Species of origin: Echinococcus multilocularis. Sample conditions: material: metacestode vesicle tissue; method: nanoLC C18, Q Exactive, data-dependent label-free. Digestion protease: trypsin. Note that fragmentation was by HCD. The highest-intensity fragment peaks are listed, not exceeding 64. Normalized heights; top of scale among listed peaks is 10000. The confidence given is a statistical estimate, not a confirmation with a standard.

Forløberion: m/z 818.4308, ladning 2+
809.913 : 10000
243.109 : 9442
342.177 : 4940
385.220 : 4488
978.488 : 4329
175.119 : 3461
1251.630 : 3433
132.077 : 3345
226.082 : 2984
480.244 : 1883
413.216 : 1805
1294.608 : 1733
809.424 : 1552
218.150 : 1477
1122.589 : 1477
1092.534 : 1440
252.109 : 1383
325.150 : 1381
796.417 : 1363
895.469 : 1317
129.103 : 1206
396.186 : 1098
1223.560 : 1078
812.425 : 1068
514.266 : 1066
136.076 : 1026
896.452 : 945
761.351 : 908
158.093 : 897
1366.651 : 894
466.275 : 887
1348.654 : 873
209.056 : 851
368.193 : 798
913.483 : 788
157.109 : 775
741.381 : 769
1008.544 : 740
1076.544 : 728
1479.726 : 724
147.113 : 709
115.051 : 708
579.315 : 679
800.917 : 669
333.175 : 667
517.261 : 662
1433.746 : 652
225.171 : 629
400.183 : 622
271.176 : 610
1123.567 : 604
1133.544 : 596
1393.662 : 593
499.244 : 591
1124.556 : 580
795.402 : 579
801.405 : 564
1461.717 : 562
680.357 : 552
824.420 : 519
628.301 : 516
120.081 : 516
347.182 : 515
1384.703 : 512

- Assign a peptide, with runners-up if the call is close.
  1. RIDENLATYGSQLR	confident, 99%

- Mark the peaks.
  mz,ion
175.119,y1+
824.420,y7+
895.469,y8+
1008.544,y9+
1122.589,y10+
1251.630,y11+
1366.651,y12+
1479.726,y13+
385.220,b3+
514.266,b4+
628.301,b5+
741.381,b6+
812.425,b7+
913.483,b8+
1076.544,b9+
1133.544,b10+
1348.654,b12+
1461.717,b13+
157.109,y1-H2O+
158.093,y1-NH3+
271.176,y2-NH3+
368.193,b3-NH3+
795.402,b7-NH3+
896.452,b8-NH3+
809.424,precursor-H2O++
809.913,precursor-NH3++
136.076,imm. Y
Looks chimeric with: NQVAMNPSNTVFDAK (2+), giving y1+ 147.113, y2+ 218.150, b2+ 243.109, y3+ 333.175, b3+ 342.177, b4+ 413.216, y4+ 480.244, y5+ 579.315, y6+ 680.357, y9+ 978.488, y10+ 1092.534, y12+ 1294.608